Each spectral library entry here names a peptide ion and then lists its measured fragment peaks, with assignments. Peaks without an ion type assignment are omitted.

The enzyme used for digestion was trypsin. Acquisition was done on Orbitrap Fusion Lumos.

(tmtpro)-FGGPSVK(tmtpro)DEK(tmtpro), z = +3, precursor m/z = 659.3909
452.282 (int. 100) b1, 580.362 (int. 98) y2, 762.946 (int. 98) y9^2, 305.214 (int. 79) cleaved tag, 695.387 (int. 63) y3, 698.907 (int. 59) b8^2, 566.324 (int. 54) b3, 451.320 (int. 54) y1
509.304 (int. 48) b2, 705.925 (int. 48) y7^2, 424.287 (int. 44) a1, 849.477 (int. 35) b6, 734.434 (int. 35) y8^2, 750.408 (int. 32) b5, 564.346 (int. 29) y4^2, 641.394 (int. 27) b7^2
1127.686 (int. 23) y4, 831.471 (int. 19) b6-H2O, 821.484 (int. 15) a6, 562.353 (int. 13) y2-H2O, 732.394 (int. 11) b5-H2O
Chance of being right: 0.99

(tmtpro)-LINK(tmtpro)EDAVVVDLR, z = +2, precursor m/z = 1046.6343
288.202 (int. 100) y2, 771.470 (int. 42) y7, 418.298 (int. 27) b1, 1806.067 (int. 24) b11 M+1, 1038.623 (int. 19) p-NH3^2 M+1, 1322.804 (int. 17) b6 M+1, 1321.796 (int. 16) b6, 175.118 (int. 15) y1
1805.054 (int. 12) b11, 531.380 (int. 12) b2, 795.986 (int. 9) b9^2, 1038.122 (int. 9) p-NH3^2, 886.497 (int. 8) y8, 1675.977 (int. 8) y12 M+1, 403.229 (int. 7) y3, 1206.763 (int. 7) b5
305.213 (int. 7) cleaved tag, 661.400 (int. 6) b6^2, 1674.967 (int. 6) y12, 700.431 (int. 5) y6, 645.425 (int. 4) b3
Chance of being right: 0.99

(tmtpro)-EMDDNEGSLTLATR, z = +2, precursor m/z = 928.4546
1061.555 (int. 100) y10, 1176.584 (int. 75) y11, 818.469 (int. 40) y8, 795.351 (int. 39) b4, 1422.654 (int. 39) y13, 919.451 (int. 35) p-H2O^2, 434.257 (int. 32) b1, 680.321 (int. 26) b3
1291.604 (int. 24) y12, 1182.486 (int. 21) b8, 1038.436 (int. 17) b6, 175.119 (int. 16) y1, 561.335 (int. 15) y5, 909.388 (int. 13) b5, 947.517 (int. 12) y9, 674.418 (int. 11) y6
460.289 (int. 11) y4, 1295.563 (int. 11) b9, 1396.615 (int. 10) b10, 1159.557 (int. 9) y11-NH3, 565.298 (int. 8) b2, 406.259 (int. 8) a1, 305.212 (int. 7) cleaved tag
Chance of being right: 0.99

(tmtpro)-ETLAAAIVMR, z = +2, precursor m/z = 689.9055
861.498 (int. 100) b6, 945.555 (int. 62) y9, 175.118 (int. 46) y1, 790.460 (int. 42) b5, 719.424 (int. 38) b4, 974.582 (int. 34) b7, 434.258 (int. 31) b1, 305.213 (int. 29) cleaved tag
648.389 (int. 20) b3, 289.132 (int. 20) y2-NH3, 366.216 (int. 19) y7^2, 1073.651 (int. 18) b8, 731.421 (int. 18) y7, 844.503 (int. 17) y8, 660.383 (int. 17) y6, 535.305 (int. 14) b2
518.309 (int. 12) y4, 956.576 (int. 12) b7-H2O, 388.200 (int. 12) y3-NH3, 406.261 (int. 12) a1
Chance of being right: 0.99